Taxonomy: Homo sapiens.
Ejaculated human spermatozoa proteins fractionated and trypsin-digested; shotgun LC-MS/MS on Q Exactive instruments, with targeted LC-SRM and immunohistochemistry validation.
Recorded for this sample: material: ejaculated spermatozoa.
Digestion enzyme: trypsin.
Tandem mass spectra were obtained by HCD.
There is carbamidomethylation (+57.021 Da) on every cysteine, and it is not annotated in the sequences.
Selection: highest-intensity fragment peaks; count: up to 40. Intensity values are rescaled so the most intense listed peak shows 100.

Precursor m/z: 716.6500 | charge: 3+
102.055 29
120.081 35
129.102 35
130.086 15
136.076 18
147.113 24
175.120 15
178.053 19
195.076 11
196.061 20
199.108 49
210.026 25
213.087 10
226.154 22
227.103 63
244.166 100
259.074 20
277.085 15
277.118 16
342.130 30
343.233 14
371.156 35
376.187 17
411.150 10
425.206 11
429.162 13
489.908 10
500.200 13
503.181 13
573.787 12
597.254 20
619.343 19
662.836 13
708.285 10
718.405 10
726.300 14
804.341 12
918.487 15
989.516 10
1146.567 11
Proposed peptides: {"EM(+15.99)PEPTGDEPEDSVFEVPK": 0.90}
Chemical formula: C92H138N20O37S
Calculated monoisotopic mass: 2146.9252 Da
Explained intensity: 61%
Bond coverage: 8 of 18
Protein's organism: Homo sapiens
Order not fixed by the main ion series: E1-M2, P3-E4, P5-E9, P10-S13, F15-E16
Fragment annotation: 147.113 [y1]; 244.166 [y2]; 343.233 [y3]; 619.343 [y5]; 718.405 [y6]; 1146.567 [y10]; 573.787 [y10++]; 277.085 [b2]; 503.181 [b4]; 129.102 [y1-H2O]; 130.086 [y1-NH3]; 226.154 [y2-H2O]; 213.087 [b2-CH4SO]; 259.074 [b2-H2O]; 102.055 [a1]; 342.130 [internal-DEP]; 371.156 [internal-PTGD]; 376.187 [internal-VFE]; 425.206 [internal-PEPT]; 429.162 [internal-PEDS]; 500.200 [internal-PTGDE]; 597.254 [internal-PEPTGD]; 120.081 [F immonium]